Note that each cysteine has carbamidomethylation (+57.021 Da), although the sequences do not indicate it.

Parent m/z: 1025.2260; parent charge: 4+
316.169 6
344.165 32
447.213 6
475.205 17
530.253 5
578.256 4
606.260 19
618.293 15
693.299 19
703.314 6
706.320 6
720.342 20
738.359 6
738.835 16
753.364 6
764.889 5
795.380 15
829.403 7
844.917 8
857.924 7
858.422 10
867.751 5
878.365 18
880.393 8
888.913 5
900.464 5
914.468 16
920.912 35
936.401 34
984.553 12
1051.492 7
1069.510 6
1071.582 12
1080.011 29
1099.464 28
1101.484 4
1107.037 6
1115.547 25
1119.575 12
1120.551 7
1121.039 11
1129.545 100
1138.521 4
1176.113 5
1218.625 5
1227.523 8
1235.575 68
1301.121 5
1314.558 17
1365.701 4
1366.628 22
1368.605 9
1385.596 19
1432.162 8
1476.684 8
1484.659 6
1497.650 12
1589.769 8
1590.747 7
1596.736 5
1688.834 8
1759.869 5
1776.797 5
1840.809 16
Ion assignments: 447.213 (y4) | 578.256 (y5 +M) | 706.320 (y6 +Q) | 878.365 (y8 +GD) | 1138.521 (y10 +LF) | 1235.575 (y11 +P) | 618.293 (y11^2) | 1366.628 (y12 +M) | 1497.650 (y13 +M) | 1596.736 (y14 +V) | 1840.809 (y16 +PM(ox)) | 920.912 (y16^2) | 1365.701 (b13) | 764.889 (b14^2 +Y) | 829.403 (b15^2 +E) | 857.924 (b16^2 +G) | 1051.492 (b19^2 +ICN) | 1080.011 (b20^2 +G) | 720.342 (b20^3) | 1129.545 (b21^2 +V) | 753.364 (b21^3) | 1301.121 (b24^2 +PM(ox)V) | 867.751 (b24^3) | 1432.162 (b26^2 +MM) | 888.913 (y16-CH4SO^2) | 1120.551 (b21-H2O^2) | 1121.039 (b21-NH3^2) | 344.165 (internal VPM(ox)) | 475.205 (internal PM(ox)VM) | 858.422 (b16^2 13C)
First choice: TRAFITHSGSHGIYEGICNGVPM(ox)VMMPLFGDQMDNAK
Chance of being right: 0.90
Could also be: none in contention
Calculated mass: 4096.8726 Da | Share of listed intensity explained: 57% | Backbone bonds with an ion: 16 of 36 | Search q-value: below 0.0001 | Precursor neutral mass: 4096.875 Da | Stretches of unproven order: T1-I13, I17-N19, P22-M23, L28-F29, G30-D31, D34-K37

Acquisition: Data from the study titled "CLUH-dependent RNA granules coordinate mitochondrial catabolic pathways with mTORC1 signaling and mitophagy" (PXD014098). Origin (species): Mus musculus. Sample conditions: material: primary hepatocytes; genotype: liver-specific Cluh knockout. The digestion used trypsin. Tandem mass spectra were obtained on Q Exactive by means of HCD fragmentation.